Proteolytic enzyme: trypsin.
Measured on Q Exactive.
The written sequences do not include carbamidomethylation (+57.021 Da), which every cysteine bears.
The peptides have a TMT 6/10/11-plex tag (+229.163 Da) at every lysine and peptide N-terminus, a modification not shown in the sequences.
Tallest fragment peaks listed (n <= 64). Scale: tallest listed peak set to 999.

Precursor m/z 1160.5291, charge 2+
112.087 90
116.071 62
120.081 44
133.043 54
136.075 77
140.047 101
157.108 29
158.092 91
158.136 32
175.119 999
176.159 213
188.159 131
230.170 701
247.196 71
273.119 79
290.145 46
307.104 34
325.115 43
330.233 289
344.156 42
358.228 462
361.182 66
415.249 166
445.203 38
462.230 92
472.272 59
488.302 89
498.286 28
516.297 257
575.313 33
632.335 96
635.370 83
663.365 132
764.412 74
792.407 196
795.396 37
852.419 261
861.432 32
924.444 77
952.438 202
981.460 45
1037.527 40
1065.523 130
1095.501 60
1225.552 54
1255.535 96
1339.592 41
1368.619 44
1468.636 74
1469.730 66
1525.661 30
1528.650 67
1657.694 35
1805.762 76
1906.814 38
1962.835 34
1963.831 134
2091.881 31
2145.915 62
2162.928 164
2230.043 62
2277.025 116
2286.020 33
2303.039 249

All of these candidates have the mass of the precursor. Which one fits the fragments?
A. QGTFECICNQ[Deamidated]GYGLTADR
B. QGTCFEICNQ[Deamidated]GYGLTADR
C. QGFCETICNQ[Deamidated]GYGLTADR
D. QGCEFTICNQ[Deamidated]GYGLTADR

Chosen: A (QGTFECICNQ[Deamidated]GYGLTADR). Matched b and y fragment ions: 26 for A, 23 for B, 22 for C and 22 for D.

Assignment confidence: high
Assigned peaks: 175.119 (y1+); 230.170 (intact tag); 358.228 (b1+); 330.233 (a1+); 852.419 (y8+); 516.297 (b3+); 952.438 (b6+); 792.407 (b5+); 415.249 (b2+); 663.365 (b4+); 1065.523 (b7+); 632.335 (y6+); 1255.535 (y11+); 462.230 (y4+); 158.092 (y1-NH3+); 112.087 (Imm-R-NH3); 488.302 (a3+); 635.370 (a4+); 273.119 (y2-NH3+); 136.075 (Imm-Y); 924.444 (a6+); 1468.636 (b10+); 764.412 (a5+); 1528.650 (y13+); 361.182 (y3+); 1095.501 (y10+); 1225.552 (b8+); 133.043 (Imm-C(cam)); 290.145 (y2+); 981.460 (y9+); 1368.619 (y12+); 120.081 (Imm-F); 344.156 (y3-NH3+); 1339.592 (b9+); 1037.527 (a7+); 445.203 (y4-NH3+); 795.396 (y7+); 1657.694 (y14+); 1962.835 (y17+); 575.313 (y5+); 1525.661 (b11+); 157.108 (y1-H2O+); 498.286 (b3-H2O+)